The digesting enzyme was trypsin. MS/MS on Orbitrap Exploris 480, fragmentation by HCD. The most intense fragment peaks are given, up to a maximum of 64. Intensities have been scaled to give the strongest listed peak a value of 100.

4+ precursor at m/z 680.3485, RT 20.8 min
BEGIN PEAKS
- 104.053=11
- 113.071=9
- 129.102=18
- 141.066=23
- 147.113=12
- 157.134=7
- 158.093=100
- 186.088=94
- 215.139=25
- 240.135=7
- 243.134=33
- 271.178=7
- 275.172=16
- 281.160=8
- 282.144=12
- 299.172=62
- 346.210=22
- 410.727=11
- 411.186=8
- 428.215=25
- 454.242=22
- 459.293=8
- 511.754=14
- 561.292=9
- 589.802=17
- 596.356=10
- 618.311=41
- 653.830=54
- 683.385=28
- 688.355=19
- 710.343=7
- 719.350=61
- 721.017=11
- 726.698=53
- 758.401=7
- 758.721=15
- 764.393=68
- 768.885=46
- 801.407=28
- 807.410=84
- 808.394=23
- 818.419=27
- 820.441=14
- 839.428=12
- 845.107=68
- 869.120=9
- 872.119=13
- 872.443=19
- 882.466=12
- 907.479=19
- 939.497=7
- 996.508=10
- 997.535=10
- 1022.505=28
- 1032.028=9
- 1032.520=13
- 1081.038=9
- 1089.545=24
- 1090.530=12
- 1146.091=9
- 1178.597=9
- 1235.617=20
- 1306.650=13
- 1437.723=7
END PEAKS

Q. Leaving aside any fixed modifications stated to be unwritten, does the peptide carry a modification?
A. None.

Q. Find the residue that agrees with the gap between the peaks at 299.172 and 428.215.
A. The gap equals 129.043 and corresponds to glutamate (E), which has a residue mass of 129.043.

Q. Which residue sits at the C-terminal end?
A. The residue is lysine (K).

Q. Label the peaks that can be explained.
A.
m/z 147.113: y1+
m/z 275.172: y3+
m/z 346.210: y4+
m/z 459.293: y5+
m/z 596.356: y6+
m/z 683.385: y7+
m/z 820.441: y8+
m/z 410.727: y8++
m/z 907.479: y9+
m/z 454.242: y9++
m/z 1022.505: y10+
m/z 511.754: y10++
m/z 561.292: y11++
m/z 1178.597: y12+
m/z 589.802: y12++
m/z 1235.617: y13+
m/z 618.311: y13++
m/z 1306.650: y14+
m/z 653.830: y14++
m/z 719.350: y15++
m/z 768.885: y16++
m/z 818.419: y17++
m/z 882.466: y18++
m/z 939.497: y19++
m/z 996.508: y20++
m/z 1032.028: y21++
m/z 688.355: y21+++
m/z 1089.545: y22++
m/z 726.698: y22+++
m/z 1146.091: y23++
m/z 764.393: y23+++
m/z 807.410: y24+++
m/z 845.107: y25+++
m/z 186.088: b2+
m/z 299.172: b3+
m/z 428.215: b4+
m/z 129.102: y1-H2O+
m/z 1081.038: y22-NH3++
m/z 281.160: b3-H2O+
m/z 282.144: b3-NH3+
m/z 411.186: b4-NH3+
m/z 710.343: b7-NH3+
m/z 158.093: a2+
m/z 271.178: a3+
m/z 215.139: internal LE-CO
m/z 243.134: internal LE
m/z 104.053: Imm-M

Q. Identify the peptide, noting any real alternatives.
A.
- NALEIDANNKVVMAGGVDSHSHIAGAK, 0.99

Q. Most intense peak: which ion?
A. The ion a2+ gives the peak at m/z 158.093; it corresponds to the first 2 residues (NA), charge 1+, minus CO.

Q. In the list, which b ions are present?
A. b2, b3 and b4.